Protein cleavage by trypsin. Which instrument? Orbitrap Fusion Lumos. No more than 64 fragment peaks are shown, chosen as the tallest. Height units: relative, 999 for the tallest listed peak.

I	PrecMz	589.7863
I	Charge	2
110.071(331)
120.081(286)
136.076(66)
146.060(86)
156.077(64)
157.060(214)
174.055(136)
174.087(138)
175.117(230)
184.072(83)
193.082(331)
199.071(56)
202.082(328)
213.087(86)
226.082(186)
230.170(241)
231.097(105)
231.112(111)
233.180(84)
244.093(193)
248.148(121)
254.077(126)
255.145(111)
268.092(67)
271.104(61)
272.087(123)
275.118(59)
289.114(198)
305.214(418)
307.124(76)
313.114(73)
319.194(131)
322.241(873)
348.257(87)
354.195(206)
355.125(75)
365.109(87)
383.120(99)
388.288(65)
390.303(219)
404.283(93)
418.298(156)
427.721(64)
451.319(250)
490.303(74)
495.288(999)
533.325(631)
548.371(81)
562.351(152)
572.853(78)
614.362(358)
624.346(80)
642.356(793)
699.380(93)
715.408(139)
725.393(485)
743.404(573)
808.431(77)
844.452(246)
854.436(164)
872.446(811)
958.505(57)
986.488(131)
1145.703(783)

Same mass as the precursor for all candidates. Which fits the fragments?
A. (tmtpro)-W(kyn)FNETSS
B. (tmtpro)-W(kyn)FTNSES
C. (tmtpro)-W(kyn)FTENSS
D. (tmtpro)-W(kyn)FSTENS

C; (tmtpro)-W(kyn)FTENSS.

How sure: 0.90
Assigned peaks: 120.081 is immonium F; 193.082 is y2; 289.114 is y3-H2O; 305.214 is tag ion; 307.124 is y3; 495.288 is b1; 614.362 is a2; 624.346 is b2-H2O; 642.356 is b2; 715.408 is a3; 725.393 is b3-H2O; 743.404 is b3; 844.452 is a4; 854.436 is b4-H2O; 872.446 is b4; 986.488 is b5